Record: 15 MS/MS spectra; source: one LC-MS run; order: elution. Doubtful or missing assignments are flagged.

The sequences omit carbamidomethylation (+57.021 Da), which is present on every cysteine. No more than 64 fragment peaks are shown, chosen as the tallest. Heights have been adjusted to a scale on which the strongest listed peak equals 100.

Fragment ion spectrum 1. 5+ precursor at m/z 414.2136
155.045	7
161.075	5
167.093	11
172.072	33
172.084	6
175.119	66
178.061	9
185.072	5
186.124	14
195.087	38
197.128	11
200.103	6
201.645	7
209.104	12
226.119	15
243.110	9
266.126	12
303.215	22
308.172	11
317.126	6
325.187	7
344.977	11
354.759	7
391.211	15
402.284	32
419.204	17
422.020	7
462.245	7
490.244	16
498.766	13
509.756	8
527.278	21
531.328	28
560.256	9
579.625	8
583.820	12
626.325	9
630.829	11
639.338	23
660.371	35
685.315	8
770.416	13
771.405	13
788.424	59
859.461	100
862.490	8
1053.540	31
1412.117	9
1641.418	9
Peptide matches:
1. AGNVKDGMQLGHAQEEVKR (prob. 0.99)
Molecular formula: C85H143N29O29S | Monoisotopic mass: 2066.0327 Da | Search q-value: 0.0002 | Order not shown by the fragments: A1-N3, V4-Q9
Fragment assignments: 175.12 = y1 +R, 303.22 = y2 +K, 402.28 = y3 +V, 201.65 = y3(2+), 531.33 = y4 +E, 660.37 = y5 +E, 788.42 = y6 +Q, 859.46 = y7 +A, 498.77 = y8(2+) +H, 1053.54 = y9 +G, 527.28 = y9(2+), 583.82 = y10(2+) +L, 243.11 = b3 +AGN, 770.42 = y6-H2O, 771.41 = y6-NH3, 639.34 = y11-NH3(2+), 167.09 = int GH-CO, 172.07 = int GN, 195.09 = int GH, 200.10 = int AQ, 209.10 = int HA, 266.13 = int GHA, 308.17 = int LGH, 317.13 = int GMQ

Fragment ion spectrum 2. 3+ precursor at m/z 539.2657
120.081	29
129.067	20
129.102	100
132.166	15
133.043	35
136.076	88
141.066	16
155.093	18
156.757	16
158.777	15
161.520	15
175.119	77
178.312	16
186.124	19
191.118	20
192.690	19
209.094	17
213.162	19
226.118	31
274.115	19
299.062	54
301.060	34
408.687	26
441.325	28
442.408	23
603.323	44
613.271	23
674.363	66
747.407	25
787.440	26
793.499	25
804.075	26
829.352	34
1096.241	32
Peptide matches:
1. HQAFESEIAANKDR (prob. 0.90)
Molecular formula: C68H106N22O24 | Monoisotopic mass: 1614.7750 Da | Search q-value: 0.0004 | Order not shown by the fragments: H1-E5, S6-E7, A10-D13
Fragment assignments: 175.12 = y1 +R, 603.32 = y5, 674.36 = y6 +A, 787.44 = y7 +I, 613.27 = b5, 829.35 = b7 +SE, 120.08 = Imm-F

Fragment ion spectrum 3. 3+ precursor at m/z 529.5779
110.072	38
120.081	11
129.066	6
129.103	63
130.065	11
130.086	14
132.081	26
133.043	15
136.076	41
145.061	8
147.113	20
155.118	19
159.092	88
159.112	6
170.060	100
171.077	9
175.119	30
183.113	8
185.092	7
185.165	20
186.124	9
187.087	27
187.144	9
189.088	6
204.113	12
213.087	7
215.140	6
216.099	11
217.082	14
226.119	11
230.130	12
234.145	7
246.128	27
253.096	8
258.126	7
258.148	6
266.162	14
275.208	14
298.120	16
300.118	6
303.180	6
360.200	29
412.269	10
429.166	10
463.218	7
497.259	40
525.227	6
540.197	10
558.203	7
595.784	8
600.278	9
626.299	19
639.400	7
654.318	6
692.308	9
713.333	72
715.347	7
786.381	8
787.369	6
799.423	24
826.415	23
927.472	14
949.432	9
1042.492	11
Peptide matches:
1. WQETDTLSEHGQR (prob. 0.99)
Molecular formula: C66H99N21O25 | Monoisotopic mass: 1585.7121 Da | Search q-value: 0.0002 | Order not shown by the fragments: W1-T4
Fragment assignments: 175.12 = y1 +R, 303.18 = y2 +Q, 360.20 = y3 +G, 497.26 = y4 +H, 626.30 = y5 +E, 713.33 = y6 +S, 826.42 = y7 +L, 927.47 = y8 +T, 1042.49 = y9 +D, 692.31 = y12-NH3(2+), 298.12 = b2-NH3, 110.07 = Imm-H, 159.09 = Imm-W

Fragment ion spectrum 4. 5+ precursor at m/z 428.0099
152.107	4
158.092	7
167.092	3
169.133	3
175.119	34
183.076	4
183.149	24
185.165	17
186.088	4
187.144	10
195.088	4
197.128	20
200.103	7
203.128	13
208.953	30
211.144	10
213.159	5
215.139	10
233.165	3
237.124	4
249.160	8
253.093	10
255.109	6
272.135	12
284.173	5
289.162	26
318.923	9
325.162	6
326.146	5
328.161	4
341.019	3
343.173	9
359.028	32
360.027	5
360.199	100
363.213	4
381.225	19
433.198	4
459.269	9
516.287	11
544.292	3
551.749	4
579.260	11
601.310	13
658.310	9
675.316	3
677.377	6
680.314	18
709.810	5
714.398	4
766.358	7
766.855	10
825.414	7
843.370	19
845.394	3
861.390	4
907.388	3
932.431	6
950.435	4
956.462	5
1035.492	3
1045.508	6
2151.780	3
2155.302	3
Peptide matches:
1. LTGHHETSSIHDFSAGVANR (prob. 0.90)
Molecular formula: C90H138N30O31 | Monoisotopic mass: 2135.0144 Da | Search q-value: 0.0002 | Order not shown by the fragments: L1-T2, G3-E6, T7-S9, I10-D12, F13-A15
Fragment assignments: 175.12 = y1 +R, 289.16 = y2 +N, 360.20 = y3 +A, 459.27 = y4 +V, 516.29 = y5 +G, 215.14 = b2 +LT, 675.32 = b6, 950.44 = b9 +TSS, 658.31 = b12(2+) +IHD, 158.09 = y1-NH3, 272.14 = y2-NH3, 343.17 = y3-NH3, 197.13 = b2-H2O, 845.39 = b8-H2O, 932.43 = b9-H2O, 1045.51 = b10-H2O, 766.36 = b14-H2O(2+), 187.14 = a2, 167.09 = int GH-CO, 186.09 = int AN, 195.09 = int GH, 253.09 = int HD, 433.20 = int TGHH, 766.86 = b14-H2O(2+) M+1

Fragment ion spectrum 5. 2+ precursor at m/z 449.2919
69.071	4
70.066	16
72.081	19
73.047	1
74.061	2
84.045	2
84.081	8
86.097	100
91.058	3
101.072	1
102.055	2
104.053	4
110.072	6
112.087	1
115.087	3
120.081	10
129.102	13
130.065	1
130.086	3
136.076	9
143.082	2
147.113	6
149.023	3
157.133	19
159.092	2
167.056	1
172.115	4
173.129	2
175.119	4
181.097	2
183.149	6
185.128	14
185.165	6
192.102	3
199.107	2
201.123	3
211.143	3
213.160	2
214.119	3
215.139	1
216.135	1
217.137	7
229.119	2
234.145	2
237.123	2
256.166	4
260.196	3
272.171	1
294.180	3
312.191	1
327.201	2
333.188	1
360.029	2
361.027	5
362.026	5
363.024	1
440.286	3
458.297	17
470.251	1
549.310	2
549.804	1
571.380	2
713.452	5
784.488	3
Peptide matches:
1. IAAALPTIK (prob. 0.99)
Molecular formula: C42H76N10O11 | Monoisotopic mass: 896.5695 Da | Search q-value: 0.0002 | Order not shown by the fragments: P6-T7
Fragment assignments: 147.11 = y1 +K, 260.20 = y2 +I, 458.30 = y4 +PT, 571.38 = y5 +L, 713.45 = y7 +AA, 784.49 = y8 +A, 185.13 = b2 +IA, 256.17 = b3 +A, 327.20 = b4 +A, 440.29 = b5 +L, 129.10 = y1-H2O, 130.09 = y1-NH3, 157.13 = a2, 115.09 = int AA-CO, 143.08 = int AA, 181.10 = int PT-H2O, 183.15 = int LP-CO, 199.11 = int PT, 211.14 = int LP, 214.12 = int AAA, 215.14 = int TI, 294.18 = int LPT-H2O, 312.19 = int LPT, 70.07 = Imm-P, 74.06 = Imm-T, 84.08 = Imm-K-NH3, 86.10 = Imm-L/I

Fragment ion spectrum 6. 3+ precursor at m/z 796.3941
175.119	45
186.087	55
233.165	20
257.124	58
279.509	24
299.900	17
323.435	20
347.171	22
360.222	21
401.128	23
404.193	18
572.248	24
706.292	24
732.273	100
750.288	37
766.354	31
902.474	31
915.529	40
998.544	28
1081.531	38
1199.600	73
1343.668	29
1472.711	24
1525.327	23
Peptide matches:
1. AGQFIGQVDQGSPAEAGGLKEGDR (prob. 0.90)
Molecular formula: C100H159N31O37 | Monoisotopic mass: 2386.1513 Da | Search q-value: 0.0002 | Order not shown by the fragments: A1-Q3, I5-Q10, G11-S12, P13-E15, A16-E21, G22-D23
Fragment assignments: 175.12 = y1 +R, 347.17 = y3 +GD, 902.47 = y9, 1199.60 = y12 +PAE, 1343.67 = y14 +GS, 257.12 = b3 +AGQ, 404.19 = b4 +F, 186.09 = int AGG

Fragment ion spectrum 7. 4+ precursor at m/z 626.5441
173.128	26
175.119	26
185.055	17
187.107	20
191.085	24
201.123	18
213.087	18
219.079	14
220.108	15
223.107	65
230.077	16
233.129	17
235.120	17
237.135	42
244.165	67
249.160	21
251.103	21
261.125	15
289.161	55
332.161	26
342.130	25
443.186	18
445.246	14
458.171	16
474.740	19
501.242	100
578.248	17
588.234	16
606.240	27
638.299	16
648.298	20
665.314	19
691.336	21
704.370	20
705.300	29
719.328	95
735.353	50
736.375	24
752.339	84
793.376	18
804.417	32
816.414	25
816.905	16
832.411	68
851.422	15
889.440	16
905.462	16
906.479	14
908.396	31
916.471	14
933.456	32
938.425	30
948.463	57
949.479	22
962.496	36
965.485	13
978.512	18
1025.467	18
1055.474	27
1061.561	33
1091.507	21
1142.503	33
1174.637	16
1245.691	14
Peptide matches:
1. MSTGANFYIVGRDPAGMPHPDGGR (prob. 0.90)
Molecular formula: C107H163N33O33S2 | Monoisotopic mass: 2502.1532 Da | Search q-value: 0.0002 | Order not shown by the fragments: M1-S2, T3-Y8, I9-D13, P14-M17, P20-D21
Fragment assignments: 175.12 = y1 +R, 289.16 = y3 +GG, 501.24 = y5 +PD, 638.30 = y6 +H, 735.35 = y7 +P, 1091.51 = y11, 816.41 = y16(2+), 219.08 = b2 +MS, 191.09 = a2, 230.08 = int DGG

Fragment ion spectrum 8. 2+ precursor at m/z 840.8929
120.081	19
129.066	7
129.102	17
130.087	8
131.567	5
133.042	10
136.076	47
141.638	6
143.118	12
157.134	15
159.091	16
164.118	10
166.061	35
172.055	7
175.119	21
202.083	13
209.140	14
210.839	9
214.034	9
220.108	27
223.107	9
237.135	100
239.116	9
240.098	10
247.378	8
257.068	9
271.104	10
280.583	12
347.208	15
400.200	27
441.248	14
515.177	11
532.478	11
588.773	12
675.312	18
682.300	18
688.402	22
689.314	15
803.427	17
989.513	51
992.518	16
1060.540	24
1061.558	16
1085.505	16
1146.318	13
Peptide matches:
1. SNSSSSAAWDELVTAR (prob. 0.90)
Molecular formula: C69H109N21O28 | Monoisotopic mass: 1679.7751 Da | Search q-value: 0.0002 | Order not shown by the fragments: S1-N2, S3-A7, E11-V13, T14-A15
Fragment assignments: 175.12 = y1 +R, 347.21 = y3 +TA, 688.40 = y6 +ELV, 803.43 = y7 +D, 989.51 = y8 +W, 1060.54 = y9 +A, 202.08 = b2 +SN, 271.10 = b3-H2O, 159.09 = Imm-W

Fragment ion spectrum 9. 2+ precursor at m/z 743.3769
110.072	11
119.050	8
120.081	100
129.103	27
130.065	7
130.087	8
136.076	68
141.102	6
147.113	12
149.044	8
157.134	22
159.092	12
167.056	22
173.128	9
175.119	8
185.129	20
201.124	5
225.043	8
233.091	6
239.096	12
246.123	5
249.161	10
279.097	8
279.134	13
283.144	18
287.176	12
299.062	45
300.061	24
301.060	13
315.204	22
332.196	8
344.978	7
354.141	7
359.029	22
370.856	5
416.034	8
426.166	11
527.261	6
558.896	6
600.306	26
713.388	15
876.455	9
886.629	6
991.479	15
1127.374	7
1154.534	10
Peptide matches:
1. APSLSGSLYWNYK (prob. 0.85)
Molecular formula: C70H100N16O20 | Monoisotopic mass: 1484.7300 Da | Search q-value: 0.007 | Order not shown by the fragments: A1-S7, W10-Y12
Fragment assignments: 147.11 = y1 +K, 600.31 = b7, 713.39 = b8 +L, 876.46 = b9 +Y, 129.10 = y1-H2O, 130.09 = y1-NH3, 141.10 = a2, 136.08 = Imm-Y, 159.09 = Imm-W

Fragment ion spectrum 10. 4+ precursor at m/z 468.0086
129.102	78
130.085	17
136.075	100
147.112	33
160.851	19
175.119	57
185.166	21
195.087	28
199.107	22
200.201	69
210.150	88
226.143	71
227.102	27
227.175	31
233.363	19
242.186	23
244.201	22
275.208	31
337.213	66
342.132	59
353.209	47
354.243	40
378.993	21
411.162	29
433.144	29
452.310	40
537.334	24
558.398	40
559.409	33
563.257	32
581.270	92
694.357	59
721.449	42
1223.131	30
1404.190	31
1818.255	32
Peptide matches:
1. LGHGTDLPEDLYGLIKK (prob. 0.90)
Molecular formula: C85H137N21O26 | Monoisotopic mass: 1868.0044 Da | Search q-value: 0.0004 | Order not shown by the fragments: L1-D6, P8-L11, G13-I15
Fragment assignments: 147.11 = y1 +K, 275.21 = y2 +K, 558.40 = y5 +GLI, 721.45 = y6 +Y, 581.27 = b6, 694.36 = b7 +L, 129.10 = y1-H2O, 130.09 = y1-NH3, 563.26 = b6-H2O, 342.13 = int PED, 411.16 = int HGTD, 136.08 = Imm-Y

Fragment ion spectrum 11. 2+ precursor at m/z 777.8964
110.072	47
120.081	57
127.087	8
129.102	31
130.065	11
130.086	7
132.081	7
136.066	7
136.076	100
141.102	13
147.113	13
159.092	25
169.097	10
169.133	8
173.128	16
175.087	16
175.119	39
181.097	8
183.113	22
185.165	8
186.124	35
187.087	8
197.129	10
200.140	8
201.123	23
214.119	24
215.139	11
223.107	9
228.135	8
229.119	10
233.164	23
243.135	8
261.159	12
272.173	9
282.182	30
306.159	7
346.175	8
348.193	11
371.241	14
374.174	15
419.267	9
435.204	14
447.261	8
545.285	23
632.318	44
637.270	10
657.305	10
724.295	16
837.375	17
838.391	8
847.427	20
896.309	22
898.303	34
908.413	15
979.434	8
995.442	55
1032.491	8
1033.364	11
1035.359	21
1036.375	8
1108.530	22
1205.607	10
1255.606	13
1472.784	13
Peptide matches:
1. VTVFISAISSDMER (prob. 0.99)
Molecular formula: C67H111N17O23S | Monoisotopic mass: 1553.7759 Da | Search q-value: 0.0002 | Order not shown by the fragments: V1-T2, S10-D11, M12-E13
Fragment assignments: 175.12 = y1 +R, 435.20 = y3 +ME, 637.27 = y5 +SD, 724.30 = y6 +S, 837.38 = y7 +I, 908.41 = y8 +A, 995.44 = y9 +S, 1108.53 = y10 +I, 1255.61 = y11 +F, 201.12 = b2 +VT, 447.26 = b4 +VF, 183.11 = b2-H2O, 282.18 = b3-H2O, 173.13 = a2, 419.27 = a4, 348.19 = int TVF, 120.08 = Imm-F

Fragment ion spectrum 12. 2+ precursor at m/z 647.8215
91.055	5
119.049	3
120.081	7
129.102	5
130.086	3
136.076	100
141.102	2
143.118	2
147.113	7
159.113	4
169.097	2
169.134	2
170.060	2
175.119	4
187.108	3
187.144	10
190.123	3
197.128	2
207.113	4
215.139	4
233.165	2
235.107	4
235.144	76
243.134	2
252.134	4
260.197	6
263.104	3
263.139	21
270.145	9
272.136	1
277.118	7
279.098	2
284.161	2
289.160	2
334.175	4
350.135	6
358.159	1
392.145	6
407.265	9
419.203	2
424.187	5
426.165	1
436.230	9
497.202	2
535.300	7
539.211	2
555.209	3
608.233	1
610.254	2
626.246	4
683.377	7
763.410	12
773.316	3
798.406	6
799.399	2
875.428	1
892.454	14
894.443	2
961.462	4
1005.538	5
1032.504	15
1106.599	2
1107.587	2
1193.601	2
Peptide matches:
1. YVAYDFEFLK (prob. 0.99)
Molecular formula: C65H87N11O17 | Monoisotopic mass: 1293.6281 Da | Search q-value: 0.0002 | Order not shown by the fragments: Y1-V2, F6-E7
Fragment assignments: 147.11 = y1 +K, 260.20 = y2 +L, 407.27 = y3 +F, 683.38 = y5 +FE, 798.41 = y6 +D, 961.46 = y7 +Y, 1032.50 = y8 +A, 263.14 = b2 +YV, 334.18 = b3 +A, 129.10 = y1-H2O, 130.09 = y1-NH3, 235.14 = a2, 207.11 = int AY-CO, 235.11 = int AY, 263.10 = int DF, 277.12 = int FE, 279.10 = int YD, 350.14 = int AYD, 392.15 = int DFE, 424.19 = int FEF, 426.17 = int YDF, 497.20 = int AYDF, 539.21 = int DFEF, 555.21 = int YDFE, 120.08 = Imm-F, 136.08 = Imm-Y

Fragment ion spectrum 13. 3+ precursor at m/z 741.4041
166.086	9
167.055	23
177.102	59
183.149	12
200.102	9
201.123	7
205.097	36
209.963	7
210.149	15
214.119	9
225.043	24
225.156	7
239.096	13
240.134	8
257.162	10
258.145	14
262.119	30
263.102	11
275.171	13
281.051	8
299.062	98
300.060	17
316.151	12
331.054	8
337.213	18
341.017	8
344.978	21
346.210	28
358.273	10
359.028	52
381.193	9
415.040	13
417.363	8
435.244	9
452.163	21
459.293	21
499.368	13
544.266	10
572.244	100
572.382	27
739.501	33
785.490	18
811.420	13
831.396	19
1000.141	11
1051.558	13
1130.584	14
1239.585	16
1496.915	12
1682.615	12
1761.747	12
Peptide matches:
1. GFGFVSFRDPEVVNVILAQK (prob. 0.90)
Molecular formula: C104H160N26O28 | Monoisotopic mass: 2221.1895 Da | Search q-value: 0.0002 | Order not shown by the fragments: G1-F2, F4-E11, N14-V15, Q19-K20
Fragment assignments: 275.17 = y2 +QK, 346.21 = y3 +A, 459.29 = y4 +L, 572.38 = y5 +I, 785.49 = y7 +NV, 205.10 = b2 +GF, 262.12 = b3 +G, 1239.59 = b11, 257.16 = y2-H2O, 258.15 = y2-NH3, 177.10 = a2

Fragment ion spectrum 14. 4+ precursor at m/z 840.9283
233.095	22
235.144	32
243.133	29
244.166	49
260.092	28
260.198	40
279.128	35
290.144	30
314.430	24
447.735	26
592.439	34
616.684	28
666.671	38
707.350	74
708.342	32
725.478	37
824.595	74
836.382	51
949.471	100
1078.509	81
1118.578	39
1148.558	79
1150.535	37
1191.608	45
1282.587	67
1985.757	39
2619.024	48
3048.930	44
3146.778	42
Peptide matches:
1. IIKPQGEKPDDFESSISQGLLELEMNSDLK (prob. 0.60)
Fragment assignments: 260.20 = y2 +LK, 707.35 = y6, 836.38 = y7 +E, 949.47 = y8 +L, 1078.51 = y9 +E, 1191.61 = y10 +L

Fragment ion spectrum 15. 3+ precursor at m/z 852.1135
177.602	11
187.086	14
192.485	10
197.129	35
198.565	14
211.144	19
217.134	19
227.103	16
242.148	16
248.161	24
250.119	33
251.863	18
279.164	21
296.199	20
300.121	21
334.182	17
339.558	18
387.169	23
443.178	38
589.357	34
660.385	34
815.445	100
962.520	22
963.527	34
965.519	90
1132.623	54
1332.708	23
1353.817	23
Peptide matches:
1. GHAAPILYAAWAEAGLFPESELLK (prob. 0.90)
Molecular formula: C121H180N28O33 | Monoisotopic mass: 2553.3268 Da | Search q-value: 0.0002 | Order not shown by the fragments: G1-L7, Y8-A10, W11-A12, E13-A14, G15-L16, P18-E19, S20-K24
Fragment assignments: 589.36 = y5, 815.45 = y7 +PE, 962.52 = y8 +F, 1132.62 = y10 +GL, 1332.71 = y12 +EA, 660.39 = b7, 965.52 = b10 +YAA, 211.14 = int PI, 227.10 = int PE, 242.15 = int AGL, 387.17 = int WAE, 443.18 = int PESE

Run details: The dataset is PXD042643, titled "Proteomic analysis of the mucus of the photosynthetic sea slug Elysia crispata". The sample was taken from Elysia crispata. Sample details: material: mucus; time: adult. The proteins had been digested by trypsin. Precursors were fragmented using HCD; instrument: Q Exactive.